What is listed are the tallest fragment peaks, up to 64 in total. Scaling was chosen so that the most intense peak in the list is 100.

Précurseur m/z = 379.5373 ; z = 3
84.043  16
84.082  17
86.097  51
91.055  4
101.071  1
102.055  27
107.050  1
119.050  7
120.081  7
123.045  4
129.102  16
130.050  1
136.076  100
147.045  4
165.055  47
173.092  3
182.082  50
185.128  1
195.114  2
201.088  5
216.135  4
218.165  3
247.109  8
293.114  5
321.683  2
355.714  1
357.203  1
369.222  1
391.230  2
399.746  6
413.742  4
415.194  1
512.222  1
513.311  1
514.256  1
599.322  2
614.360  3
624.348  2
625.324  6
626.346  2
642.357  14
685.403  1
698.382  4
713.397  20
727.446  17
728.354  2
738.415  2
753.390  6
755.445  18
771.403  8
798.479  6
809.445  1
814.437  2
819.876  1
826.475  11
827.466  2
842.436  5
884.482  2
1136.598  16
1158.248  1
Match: KVREEIAEY
P(correct): 0.99
Elemental formula: C50H81N13O17 | Precursor error: +2.4 ppm | Matched intensity: 68% | Taxon: Homo sapiens
Ions assigned: 84.04 (E-H2O immonium) | 84.08 (K-NH3 immonium) | 86.10 (L/I immonium) | 102.06 (E immonium) | 136.08 (Y immonium) | 173.09 (internal-AE-CO) | 182.08 (y1+) | 185.13 (internal-IA) | 201.09 (internal-AE) | 293.11 (y2-H2O+) | 321.68 (b5++) | 369.22 (b6-H2O++) | 413.74 (b7++) | 415.19 (internal-REE) | 513.31 (b4+) | 614.36 (a5+) | 624.35 (b5-H2O+) | 625.32 (b5-NH3+) | 642.36 (b5+) | 727.45 (a6+) | 738.42 (b6-NH3+) | 755.45 (b6+) | 798.48 (a7+) | 809.45 (b7-NH3+) | 826.48 (b7+) | 1136.60 (precursor+)

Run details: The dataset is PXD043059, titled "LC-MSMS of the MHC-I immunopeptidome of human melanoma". Source organism: Homo sapiens. Conditions of this sample: extract: MHC class I immunoprecipitated peptides. The experiment did not involve protease digestion of the sample. The mass spectrometer was orbitrap.